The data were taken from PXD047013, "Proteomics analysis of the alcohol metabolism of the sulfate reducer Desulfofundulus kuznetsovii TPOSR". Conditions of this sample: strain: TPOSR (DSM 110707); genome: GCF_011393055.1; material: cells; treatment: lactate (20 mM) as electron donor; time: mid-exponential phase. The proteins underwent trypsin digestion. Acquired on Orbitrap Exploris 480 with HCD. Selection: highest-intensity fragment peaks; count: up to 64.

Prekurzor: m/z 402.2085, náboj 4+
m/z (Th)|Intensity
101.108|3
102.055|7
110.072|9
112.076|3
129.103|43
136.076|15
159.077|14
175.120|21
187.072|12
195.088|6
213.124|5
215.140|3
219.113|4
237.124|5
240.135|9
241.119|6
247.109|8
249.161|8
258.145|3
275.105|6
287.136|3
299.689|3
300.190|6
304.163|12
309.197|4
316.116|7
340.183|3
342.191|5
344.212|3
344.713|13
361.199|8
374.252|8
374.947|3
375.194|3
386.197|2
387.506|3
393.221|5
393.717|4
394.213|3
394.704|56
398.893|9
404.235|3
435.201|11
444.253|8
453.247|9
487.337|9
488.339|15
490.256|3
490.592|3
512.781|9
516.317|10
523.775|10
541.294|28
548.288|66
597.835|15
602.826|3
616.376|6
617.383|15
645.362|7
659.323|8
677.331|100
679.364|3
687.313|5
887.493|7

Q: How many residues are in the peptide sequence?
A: It has 14 residues.

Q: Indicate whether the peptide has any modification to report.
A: Yes, the following: oxidation on M1.

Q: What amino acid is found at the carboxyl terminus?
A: Arginine, i.e. R.

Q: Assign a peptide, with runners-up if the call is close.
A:
  M(ox)TYIGHGGKEIVER, probability 99%

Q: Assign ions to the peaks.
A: 101.108 imm(K), 102.055 imm(E), 110.072 imm(H), 136.076 imm(Y), 175.120 y1, 287.136 y2-NH3, 304.163 y2, 342.191 y9+++, 361.199 y10+++, 398.893 y11+++, 444.253 y8++, 453.247 y12+++, 512.781 y9++, 516.317 y4, 541.294 y10++, 597.835 y11++, 645.362 y5, 679.364 y12++, 887.493 y8

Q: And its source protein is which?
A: sulfate adenylyltransferase (SAMN02745219_03055, A0A1M6L4S9, Desulfofundulus thermosubterraneus), residues 1 to 14.